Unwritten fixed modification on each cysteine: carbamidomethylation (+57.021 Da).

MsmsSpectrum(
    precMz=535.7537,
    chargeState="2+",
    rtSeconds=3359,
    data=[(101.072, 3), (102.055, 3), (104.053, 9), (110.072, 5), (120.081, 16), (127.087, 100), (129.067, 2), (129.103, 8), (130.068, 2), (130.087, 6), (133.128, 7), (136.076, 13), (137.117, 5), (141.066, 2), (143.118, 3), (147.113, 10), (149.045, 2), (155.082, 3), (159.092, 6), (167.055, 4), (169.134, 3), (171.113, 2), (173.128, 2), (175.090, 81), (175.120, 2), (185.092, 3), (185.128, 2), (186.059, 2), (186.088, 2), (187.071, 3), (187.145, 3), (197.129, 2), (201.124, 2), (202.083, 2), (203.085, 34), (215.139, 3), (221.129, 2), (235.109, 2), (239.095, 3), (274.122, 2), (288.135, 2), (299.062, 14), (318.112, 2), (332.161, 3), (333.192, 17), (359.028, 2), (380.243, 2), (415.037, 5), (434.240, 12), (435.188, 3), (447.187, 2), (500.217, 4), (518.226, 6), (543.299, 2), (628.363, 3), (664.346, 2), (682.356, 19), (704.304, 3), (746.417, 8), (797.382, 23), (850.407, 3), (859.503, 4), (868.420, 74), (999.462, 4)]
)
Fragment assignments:
  147.113 y1 +K
  333.192 y2 +W
  434.240 y3 +T
  682.356 y5 +FT
  797.382 y6 +D
  868.420 y7 +A
  999.462 y8 +M
  203.085 b2 +AM
  274.122 b3 +A
  129.103 y1-H2O
  130.087 y1-NH3
  664.346 y5-H2O
  850.407 y7-H2O
  175.090 a2
  187.071 int. AD
  288.135 int. TW
  318.112 int. MAD
  435.188 int. ADFT
  104.053 Imm-M
  120.081 Imm-F
  159.092 Imm-W
Sequences that fit:
1) AMADFTTWK [near certain]
Modifications: none; Chemical formula: C49H71N11O14S; Calculated mass: 1069.4903 Da; Explained intensity: 57%; Bonds covered: 7 of 8; Source protein: Midasin (MDN1, Q9NU22); Taxon: Homo sapiens

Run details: The specimen is from Homo sapiens. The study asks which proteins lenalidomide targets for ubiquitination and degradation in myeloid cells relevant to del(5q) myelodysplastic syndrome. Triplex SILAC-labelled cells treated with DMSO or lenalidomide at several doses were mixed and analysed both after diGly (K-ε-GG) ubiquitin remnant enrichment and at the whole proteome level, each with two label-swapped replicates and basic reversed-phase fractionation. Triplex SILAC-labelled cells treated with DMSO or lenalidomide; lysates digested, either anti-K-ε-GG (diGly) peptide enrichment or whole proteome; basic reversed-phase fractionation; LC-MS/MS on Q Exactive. Sample details: extract: whole proteome; method: triplex SILAC (light/medium/heavy), basic reversed-phase fractionation, Q Exactive; silac mix: light DMSO, medium lenalidomide 1 uM, heavy lenalidomide 10 uM; fraction: 10. Proteolysis was carried out with trypsin. The method of fragmentation was HCD.